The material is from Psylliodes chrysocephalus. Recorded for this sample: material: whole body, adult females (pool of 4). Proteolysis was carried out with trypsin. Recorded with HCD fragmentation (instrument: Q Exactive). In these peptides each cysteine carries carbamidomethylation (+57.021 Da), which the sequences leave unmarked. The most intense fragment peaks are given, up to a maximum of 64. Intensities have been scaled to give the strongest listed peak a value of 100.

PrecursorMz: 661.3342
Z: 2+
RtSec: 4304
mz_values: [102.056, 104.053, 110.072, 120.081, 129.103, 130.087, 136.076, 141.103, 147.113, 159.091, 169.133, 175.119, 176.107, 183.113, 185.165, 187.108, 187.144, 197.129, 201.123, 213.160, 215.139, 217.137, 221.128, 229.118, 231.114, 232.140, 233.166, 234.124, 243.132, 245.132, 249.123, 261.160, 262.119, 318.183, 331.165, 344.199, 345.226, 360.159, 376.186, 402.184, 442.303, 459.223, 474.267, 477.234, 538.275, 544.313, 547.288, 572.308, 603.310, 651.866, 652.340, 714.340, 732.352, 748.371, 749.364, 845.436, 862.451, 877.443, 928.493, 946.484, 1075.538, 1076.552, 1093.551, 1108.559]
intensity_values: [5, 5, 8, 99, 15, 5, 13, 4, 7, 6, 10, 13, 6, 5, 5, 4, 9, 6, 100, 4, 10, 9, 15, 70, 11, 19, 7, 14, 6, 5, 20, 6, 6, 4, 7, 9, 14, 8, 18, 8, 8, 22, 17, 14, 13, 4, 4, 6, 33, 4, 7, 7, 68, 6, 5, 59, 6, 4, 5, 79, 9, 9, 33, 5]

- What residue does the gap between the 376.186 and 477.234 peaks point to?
  A gap of 101.048 fits threonine (T), residue mass 101.048.

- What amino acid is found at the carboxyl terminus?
  Arginine (R)

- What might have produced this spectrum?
  1. DLFTLEEEIGR (secure, 99%)

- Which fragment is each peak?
  y1 = 175.12, y2 = 232.14, y3 = 345.23, y4 = 474.27, y5 = 603.31, y6 = 732.35, y7 = 845.44, y8 = 946.48, y9 = 1093.55, b2 = 229.12, b3 = 376.19, b4 = 477.23, y6-H2O = 714.34, y9-H2O = 1075.54, y9-H2O++ = 538.28, b4-H2O = 459.22, b5-H2O = 572.31, a2 = 201.12, TL-CO internal = 187.14, TL-H2O internal = 197.13, TL internal = 215.14, FT-CO internal = 221.13, FT-H2O internal = 231.11, LF-CO internal = 233.17, LE internal = 243.13, FT internal = 249.12, LF internal = 261.16, immonium E = 102.06, immonium F = 120.08